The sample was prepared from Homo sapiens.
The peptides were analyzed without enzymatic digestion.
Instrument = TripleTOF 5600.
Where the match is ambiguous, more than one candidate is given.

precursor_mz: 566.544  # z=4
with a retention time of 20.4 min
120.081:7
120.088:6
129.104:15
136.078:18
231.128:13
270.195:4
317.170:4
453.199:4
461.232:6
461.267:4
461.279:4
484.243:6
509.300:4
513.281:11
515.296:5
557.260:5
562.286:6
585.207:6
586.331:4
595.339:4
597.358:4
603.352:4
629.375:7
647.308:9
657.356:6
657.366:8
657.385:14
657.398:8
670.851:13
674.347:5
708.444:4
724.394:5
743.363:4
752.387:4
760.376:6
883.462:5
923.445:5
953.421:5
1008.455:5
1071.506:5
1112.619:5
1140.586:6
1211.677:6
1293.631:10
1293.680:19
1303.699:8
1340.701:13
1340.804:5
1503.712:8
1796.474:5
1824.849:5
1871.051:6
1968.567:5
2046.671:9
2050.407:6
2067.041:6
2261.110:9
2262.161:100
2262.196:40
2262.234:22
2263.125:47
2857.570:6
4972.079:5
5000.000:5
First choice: LRKMGAPESGLAEYLFDKHT [highly likely, 90%]
Mods: none; Calculated mass: 2262.1467 Da; Bonds covered: 7 of 19; From protein: Ferritin heavy chain (FTH1, P02794); Neutral mass: 2262.147 Da
Annotated peaks: 647.308 = y5; 923.445 = y7; 1293.631 = y11; 270.195 = b2; 657.385 = b6; 1211.677 = b12; 1340.701 = b13; 670.851 = b13(2+); 752.387 = b14(2+); 743.363 = y6-NH3; 562.286 = precursor-NH3(4+); 120.081 = Imm-F; 136.078 = Imm-Y